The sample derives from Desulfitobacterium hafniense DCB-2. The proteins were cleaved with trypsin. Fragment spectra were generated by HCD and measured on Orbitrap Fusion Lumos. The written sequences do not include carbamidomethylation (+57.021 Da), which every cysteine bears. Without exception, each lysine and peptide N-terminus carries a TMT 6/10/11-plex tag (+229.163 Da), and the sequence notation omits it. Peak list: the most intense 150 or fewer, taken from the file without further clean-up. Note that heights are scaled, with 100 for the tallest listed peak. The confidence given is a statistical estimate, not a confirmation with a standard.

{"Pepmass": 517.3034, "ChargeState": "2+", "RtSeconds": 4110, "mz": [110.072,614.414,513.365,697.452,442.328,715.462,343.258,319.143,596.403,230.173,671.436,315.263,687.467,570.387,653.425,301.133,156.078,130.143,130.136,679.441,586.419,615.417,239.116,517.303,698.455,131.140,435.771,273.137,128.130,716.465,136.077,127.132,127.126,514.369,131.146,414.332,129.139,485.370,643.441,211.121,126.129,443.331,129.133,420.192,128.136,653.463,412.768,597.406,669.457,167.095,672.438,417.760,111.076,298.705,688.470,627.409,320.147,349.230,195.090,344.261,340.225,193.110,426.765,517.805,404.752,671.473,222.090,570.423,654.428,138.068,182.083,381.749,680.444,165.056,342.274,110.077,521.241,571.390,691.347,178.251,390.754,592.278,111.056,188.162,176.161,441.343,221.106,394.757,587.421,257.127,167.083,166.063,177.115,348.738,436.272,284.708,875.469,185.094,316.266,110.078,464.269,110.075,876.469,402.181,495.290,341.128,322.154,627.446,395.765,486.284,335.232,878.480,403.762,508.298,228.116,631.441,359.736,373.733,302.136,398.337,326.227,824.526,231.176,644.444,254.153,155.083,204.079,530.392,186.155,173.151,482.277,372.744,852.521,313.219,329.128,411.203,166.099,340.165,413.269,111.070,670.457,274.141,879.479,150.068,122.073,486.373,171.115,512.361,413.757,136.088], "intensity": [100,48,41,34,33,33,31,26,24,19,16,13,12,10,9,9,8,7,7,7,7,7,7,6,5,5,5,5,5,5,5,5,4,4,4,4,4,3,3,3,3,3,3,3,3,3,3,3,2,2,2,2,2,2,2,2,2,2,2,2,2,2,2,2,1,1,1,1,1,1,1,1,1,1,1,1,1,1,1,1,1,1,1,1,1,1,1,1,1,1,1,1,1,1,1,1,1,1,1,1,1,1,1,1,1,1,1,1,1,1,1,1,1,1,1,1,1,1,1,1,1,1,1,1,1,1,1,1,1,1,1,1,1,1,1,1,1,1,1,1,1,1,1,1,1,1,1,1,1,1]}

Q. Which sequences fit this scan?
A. IVATTHY (99%)

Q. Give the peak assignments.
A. y1 at 182.08, y2 at 319.14, y3 at 420.19, y4 at 521.24, y5 at 592.28, y6 at 691.35, b1 at 343.26, b2 at 442.33, b3 at 513.37, b4 at 614.41, b5 at 715.46, b6 at 852.52, b6++ at 426.77, y2-H2O at 301.13, y3-H2O at 402.18, b4-H2O at 596.40, b5-H2O at 697.45, b6-H2O++ at 417.76, a1 at 315.26, a2 at 414.33, a3 at 485.37, a4 at 586.42, a5 at 687.47, a6 at 824.53, p-H2O++ at 508.30, p++ at 517.30, VA internal at 171.12, TH-CO internal at 211.12, TH-H2O internal at 221.11, TH internal at 239.12, ATT internal at 274.14, TTH-H2O internal at 322.15, TTH internal at 340.17, ATTH internal at 411.20, imm(H) at 110.07, imm(Y) at 136.08, tag ion at 230.17, tag reporter at 126.13, tag reporter at 127.13, tag reporter at 127.13, tag reporter at 128.13, tag reporter at 128.14, tag reporter at 129.13, tag reporter at 129.14, tag reporter at 130.14, tag reporter at 130.14, tag reporter at 131.14, tag reporter at 131.15, tag ion isotope at 231.18, y2-H2O isotope at 302.14, a1 isotope at 316.27, y2 isotope at 320.15, b1 isotope at 344.26, b2 isotope at 443.33, a3 isotope at 486.37, b3 isotope at 514.37, p++ isotope at 517.81, a4 isotope at 587.42, b4-H2O isotope at 597.41, b4 isotope at 615.42, a5 isotope at 688.47, b5-H2O isotope at 698.46, b5 isotope at 716.47

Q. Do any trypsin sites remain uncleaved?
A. Missed cleavages: none.

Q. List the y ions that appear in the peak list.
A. y1, y2, y3, y4, y5 and y6.